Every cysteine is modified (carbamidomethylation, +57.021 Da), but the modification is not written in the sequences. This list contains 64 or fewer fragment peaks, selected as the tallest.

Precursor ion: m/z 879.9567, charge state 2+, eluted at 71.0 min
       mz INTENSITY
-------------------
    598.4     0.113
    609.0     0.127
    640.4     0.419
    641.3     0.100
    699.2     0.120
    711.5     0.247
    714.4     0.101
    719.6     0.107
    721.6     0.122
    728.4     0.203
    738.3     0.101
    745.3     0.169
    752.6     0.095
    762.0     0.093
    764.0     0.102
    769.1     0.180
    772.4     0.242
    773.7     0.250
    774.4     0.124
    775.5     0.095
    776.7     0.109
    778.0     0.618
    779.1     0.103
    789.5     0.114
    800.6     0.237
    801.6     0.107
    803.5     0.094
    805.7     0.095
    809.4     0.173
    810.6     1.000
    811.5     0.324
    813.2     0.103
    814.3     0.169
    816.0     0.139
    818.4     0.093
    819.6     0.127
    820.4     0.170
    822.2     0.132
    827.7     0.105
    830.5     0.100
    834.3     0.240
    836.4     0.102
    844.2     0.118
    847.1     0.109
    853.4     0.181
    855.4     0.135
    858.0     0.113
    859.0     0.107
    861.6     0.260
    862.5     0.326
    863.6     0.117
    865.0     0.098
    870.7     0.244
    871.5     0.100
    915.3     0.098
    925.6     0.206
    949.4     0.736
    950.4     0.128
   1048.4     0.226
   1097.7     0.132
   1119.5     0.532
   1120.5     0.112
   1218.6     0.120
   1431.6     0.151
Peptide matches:
- LVTKVVAVDGDSGQNAW - 99%
PTMs: none; Matched intensity: 43%; Backbone bonds with an ion: 7 of 16; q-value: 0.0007
Assigned peaks: 640.4 is b6+; 641.3 is b6+ iso1; 711.5 is b7+; 778.0 is b16++; 810.6 is b8+; 811.5 is b8+ iso1; 834.3 is y8+; 925.6 is b9+; 949.4 is y9+; 950.4 is y9+ iso1; 1048.4 is y10+; 1097.7 is b11+; 1119.5 is y11+; 1120.5 is y11+ iso1; 1218.6 is y12+

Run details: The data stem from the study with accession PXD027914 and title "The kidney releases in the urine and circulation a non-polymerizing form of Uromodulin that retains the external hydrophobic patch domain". Organism of origin: Homo sapiens. Recorded for this sample: method: Orbitrap Fusion Lumos, chymotrypsin digest, CID. Peptides were produced with chymotrypsin as the protease. Fragmentation by CID. Fragment m/z values are accurate only to about 0.5.